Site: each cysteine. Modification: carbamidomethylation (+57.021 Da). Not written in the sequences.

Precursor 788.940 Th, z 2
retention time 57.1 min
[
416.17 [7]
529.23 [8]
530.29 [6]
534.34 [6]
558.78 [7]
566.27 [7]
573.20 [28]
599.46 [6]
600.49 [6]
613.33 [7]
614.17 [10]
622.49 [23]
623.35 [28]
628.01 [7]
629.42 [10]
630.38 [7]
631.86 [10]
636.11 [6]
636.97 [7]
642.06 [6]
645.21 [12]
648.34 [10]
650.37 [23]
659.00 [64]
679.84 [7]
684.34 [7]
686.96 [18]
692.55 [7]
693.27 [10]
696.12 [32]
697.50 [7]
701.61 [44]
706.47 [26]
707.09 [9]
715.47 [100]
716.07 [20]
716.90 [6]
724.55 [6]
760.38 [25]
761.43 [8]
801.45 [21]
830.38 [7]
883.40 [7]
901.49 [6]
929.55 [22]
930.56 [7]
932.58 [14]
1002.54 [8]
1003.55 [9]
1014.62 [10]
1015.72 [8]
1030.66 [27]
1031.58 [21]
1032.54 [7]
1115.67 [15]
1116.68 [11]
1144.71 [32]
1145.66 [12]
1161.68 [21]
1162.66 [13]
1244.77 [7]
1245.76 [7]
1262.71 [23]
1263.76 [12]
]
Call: GEKTMTKRVLTALE
Certainty: 99%
Alternatives: none found
Explained intensity: 55%; Protein match: Fructose-bisphosphate aldolase (fba1, P36580); Position in protein: 337-350; Taxon: Schizosaccharomyces pombe; Residues the ladder does not order: T11-A12
Fragment matches:
[
416.17 [7] unknown
529.23 [8] b5-H2O
530.29 [6] unknown
534.34 [6] unknown
558.78 [7] unknown
566.27 [7] unknown
573.20 [28] unknown
599.46 [6] unknown
600.49 [6] unknown
613.33 [7] unknown
614.17 [10] unknown
622.49 [23] unknown
623.35 [28] unknown
628.01 [7] unknown
629.42 [10] unknown
630.38 [7] unknown
631.86 [10] y11^2+
636.11 [6] unknown
636.97 [7] unknown
642.06 [6] unknown
645.21 [12] unknown
648.34 [10] b6
650.37 [23] unknown
659.00 [64] b12^2+
679.84 [7] unknown
684.34 [7] unknown
686.96 [18] y12-H2O^2+
692.55 [7] unknown
693.27 [10] unknown
696.12 [32] y12^2+
697.50 [7] unknown
701.61 [44] unknown
706.47 [26] unknown
707.09 [9] unknown
715.47 [100] b13^2+
716.07 [20] unknown
716.90 [6] unknown
724.55 [6] unknown
760.38 [25] y13^2+
761.43 [8] unknown
801.45 [21] y7
830.38 [7] unknown
883.40 [7] unknown
901.49 [6] unknown
929.55 [22] y8
930.56 [7] y8 isotope
932.58 [14] b8
1002.54 [8] unknown
1003.55 [9] a9
1014.62 [10] b9-NH3
1015.72 [8] b9-NH3 isotope
1030.66 [27] y9
1031.58 [21] b9
1032.54 [7] b9 isotope
1115.67 [15] unknown
1116.68 [11] unknown
1144.71 [32] b10
1145.66 [12] b10 isotope
1161.68 [21] y10
1162.66 [13] y10 isotope
1244.77 [7] y11-H2O
1245.76 [7] unknown
1262.71 [23] y11
1263.76 [12] y11 isotope
]

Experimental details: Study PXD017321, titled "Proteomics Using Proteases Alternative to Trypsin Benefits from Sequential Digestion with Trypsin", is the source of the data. The sample under study is from Schizosaccharomyces pombe OY26. Experimental condition: strain: oy26; material: whole cell lysate; extract: in-gel digest with GluC. The proteins were cleaved with Glu-C. Instrument: LTQ Orbitrap Elite, CID. Fragments were measured at unit resolution, so match them within 0.5 m/z.